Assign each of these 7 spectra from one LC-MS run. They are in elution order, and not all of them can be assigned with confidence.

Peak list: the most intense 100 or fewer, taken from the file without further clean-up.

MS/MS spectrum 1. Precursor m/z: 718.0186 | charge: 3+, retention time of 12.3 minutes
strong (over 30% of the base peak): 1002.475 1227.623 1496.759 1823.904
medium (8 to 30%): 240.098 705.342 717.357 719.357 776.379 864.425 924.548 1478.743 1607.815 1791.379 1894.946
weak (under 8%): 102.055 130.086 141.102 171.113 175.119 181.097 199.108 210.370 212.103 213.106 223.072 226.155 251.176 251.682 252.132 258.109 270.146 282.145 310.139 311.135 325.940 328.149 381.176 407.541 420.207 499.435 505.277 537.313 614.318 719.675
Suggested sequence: EQAPTEPATPKPEAPSTSGEK [probable, 90%]
Annotated peaks:
ion	m/z
y12	1227.623
y10	1002.475
y15	1496.759
y18	1823.904
y7	705.342
y19	1894.946
y15-H2O	1478.743
b2-H2O	240.098
y8	776.379
y12(2+)	614.318
internal PTE	328.149
b2	258.109
b3-H2O	311.135
internal PK	226.155
internal PTE-H2O	310.139
y4	420.207
internal APT	270.146
internal PT-H2O	181.097
internal PT	199.108
internal APT-H2O	252.132
internal PT-CO	171.113
a1	102.055
y1-NH3	130.086

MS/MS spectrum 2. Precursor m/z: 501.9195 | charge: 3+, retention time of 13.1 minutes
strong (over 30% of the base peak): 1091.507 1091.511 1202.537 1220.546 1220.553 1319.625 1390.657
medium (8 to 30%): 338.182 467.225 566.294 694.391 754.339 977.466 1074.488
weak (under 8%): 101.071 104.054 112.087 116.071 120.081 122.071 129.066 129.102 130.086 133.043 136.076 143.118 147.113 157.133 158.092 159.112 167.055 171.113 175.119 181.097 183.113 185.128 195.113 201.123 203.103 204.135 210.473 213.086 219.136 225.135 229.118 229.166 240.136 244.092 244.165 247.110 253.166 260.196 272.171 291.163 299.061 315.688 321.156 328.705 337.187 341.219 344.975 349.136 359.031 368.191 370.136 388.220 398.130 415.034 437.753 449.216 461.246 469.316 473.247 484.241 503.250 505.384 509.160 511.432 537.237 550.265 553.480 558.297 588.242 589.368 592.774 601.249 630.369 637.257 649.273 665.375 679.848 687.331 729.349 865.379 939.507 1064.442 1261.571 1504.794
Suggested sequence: IAVEND[Dehydrated]GEKVEYR [likely, 75%] / IAVENDGE[Dehydrated]KVEYR [unlikely, 15%]
The site of the modification is ambiguous.
Annotated peaks (best match):
ion	m/z
y9	1091.511
y10-H2O	1202.537
y10	1220.553
y12	1390.657
y11	1319.625
y8	977.466
y9-NH3	1074.488
y4	566.294
y2	338.182
y3	467.225
y5	694.391
b2	185.128
a2	157.133
internal AV-CO	143.118
y1	175.119
internal VE-CO	201.123
Imm-Y	136.076
internal AV	171.113
internal VE	229.118
y3-H2O	449.216
internal END[Dehydrated]G	398.130
internal EN	244.092
y2-NH3	321.156
y1-NH3	158.092
Imm-R-NH3	112.087

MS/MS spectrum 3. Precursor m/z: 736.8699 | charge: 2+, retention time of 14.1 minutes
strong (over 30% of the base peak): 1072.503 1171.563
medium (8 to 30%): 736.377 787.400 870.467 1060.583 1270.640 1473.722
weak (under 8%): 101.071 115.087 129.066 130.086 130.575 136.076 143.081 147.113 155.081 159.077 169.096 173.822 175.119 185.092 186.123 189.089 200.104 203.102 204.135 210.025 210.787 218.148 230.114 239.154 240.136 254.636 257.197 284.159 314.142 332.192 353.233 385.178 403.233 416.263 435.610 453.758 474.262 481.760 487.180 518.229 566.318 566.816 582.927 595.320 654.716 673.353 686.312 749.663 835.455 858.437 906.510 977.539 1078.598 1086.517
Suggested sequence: TTVVGD[Dehydrated]GSTAADVAAR [unlikely, 25%] / TTVVGDGS[Dehydrated]TAADVAAR [unlikely, 5%] / TTVVGDGST[Dehydrated]AADVAAR [unlikely, 5%]
The site of the modification is ambiguous.
Annotated peaks (best match):
ion	m/z
y12	1072.503
y13	1171.563
y14	1270.640
b3-H2O	284.159
y7	673.353
y4	416.263
b2-H2O	185.092
y1	175.119
b2	203.102
internal AA	143.081
internal ST	189.089
internal AA-CO	115.087

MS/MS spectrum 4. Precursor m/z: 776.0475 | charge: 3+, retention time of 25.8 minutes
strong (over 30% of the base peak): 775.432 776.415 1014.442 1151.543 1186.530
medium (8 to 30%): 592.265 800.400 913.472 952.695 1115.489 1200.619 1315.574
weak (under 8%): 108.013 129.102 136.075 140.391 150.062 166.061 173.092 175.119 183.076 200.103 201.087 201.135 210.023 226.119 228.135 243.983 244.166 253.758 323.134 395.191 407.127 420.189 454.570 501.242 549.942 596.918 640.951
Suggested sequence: NNKGSVEAIVQATPD[Dehydrated]EVSSENR [unlikely, 30%] / NNKGSVEAIVQATPDE[Dehydrated]VSSENR [unlikely, 5%]
The site of the modification is ambiguous.
Annotated peaks (best match):
ion	m/z
y9	1014.442
y11	1186.530
y10	1115.489
b9	913.472
b8	800.400
y5	592.265
b5	501.242
internal QA	200.103
y1	175.119
internal EA-H2O	183.076
internal EA	201.087
internal AT	173.092
internal VQ	228.135

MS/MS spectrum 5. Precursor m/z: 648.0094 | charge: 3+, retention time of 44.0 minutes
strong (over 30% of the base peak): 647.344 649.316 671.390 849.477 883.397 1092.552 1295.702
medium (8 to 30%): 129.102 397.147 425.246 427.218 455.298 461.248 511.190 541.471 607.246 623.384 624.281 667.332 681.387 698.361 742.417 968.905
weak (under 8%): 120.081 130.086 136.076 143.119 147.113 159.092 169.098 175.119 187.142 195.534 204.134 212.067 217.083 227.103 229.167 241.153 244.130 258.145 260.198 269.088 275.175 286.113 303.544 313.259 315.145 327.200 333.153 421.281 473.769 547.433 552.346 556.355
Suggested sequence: [Formyl]-KGLKPEPAPLSEYEDKL [possible, 50%] / K[Formyl]GLKPEPAPLSEYEDKL [unlikely, 10%]
The site of the modification is ambiguous.
Annotated peaks (best match):
ion	m/z
b8	849.477
y7	883.397
b6	681.387
y5	667.332
b4	455.298
internal PLSE	427.218
b8(2+)	425.246
a1	129.102
b9(2+)	473.769
b5	552.346
y2	260.198
b3	327.200
Imm-Y	136.076

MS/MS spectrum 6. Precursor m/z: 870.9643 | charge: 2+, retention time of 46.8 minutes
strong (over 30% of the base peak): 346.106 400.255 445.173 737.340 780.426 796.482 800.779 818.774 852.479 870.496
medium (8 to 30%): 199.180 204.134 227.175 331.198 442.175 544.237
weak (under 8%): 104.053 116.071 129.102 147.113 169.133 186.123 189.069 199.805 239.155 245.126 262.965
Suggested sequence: [Formyl]-GMEVVDTGKPLSVPVGK [possible, 40%]
Annotated peaks:
ion	m/z
y4	400.255
b3	346.106
y8	796.482
b4	445.173
b5	544.237
y2	204.134
y2-H2O	186.123
y1	147.113
y1-H2O	129.102
a2	189.069
Imm-M	104.053

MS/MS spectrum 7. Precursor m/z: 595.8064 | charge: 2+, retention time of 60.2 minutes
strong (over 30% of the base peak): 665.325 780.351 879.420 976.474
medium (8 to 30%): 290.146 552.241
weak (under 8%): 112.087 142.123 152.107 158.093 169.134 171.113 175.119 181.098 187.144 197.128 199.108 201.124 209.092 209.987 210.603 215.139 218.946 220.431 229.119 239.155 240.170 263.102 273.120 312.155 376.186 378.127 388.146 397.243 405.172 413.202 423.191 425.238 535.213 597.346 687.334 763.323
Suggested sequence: LTPVDLFDDR [confident, 99%]
Annotated peaks:
ion	m/z
y6	780.351
y8	976.474
y7	879.420
y5	665.325
y2	290.146
y4	552.241
internal PVD	312.155
a2	187.144
y6-NH3	763.323
y1	175.119
b2-H2O	197.128
y3	405.172
internal PVDL	425.238
b2	215.139
internal PVDLFD	687.334
y4-NH3	535.213
y3-NH3	388.146
internal DLF	376.186
y2-NH3	273.120
internal TPVD	413.202
internal DL	229.119
internal FDD	378.127
internal DL-CO	201.124
internal TP-H2O	181.098
y1-NH3	158.093
internal FD	263.102
internal TP	199.108
internal TP-CO	171.113
Imm-R-NH3	112.087

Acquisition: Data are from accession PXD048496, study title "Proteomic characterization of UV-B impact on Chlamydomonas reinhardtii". The sample was taken from Chlamydomonas reinhardtii. The sample: material: cells, membrane-enriched pellet; treatment: control (UV-B blocked); time: 16 h; medium: High Salt Medium. The enzyme used for digestion was trypsin. Which instrument? Q Exactive HF.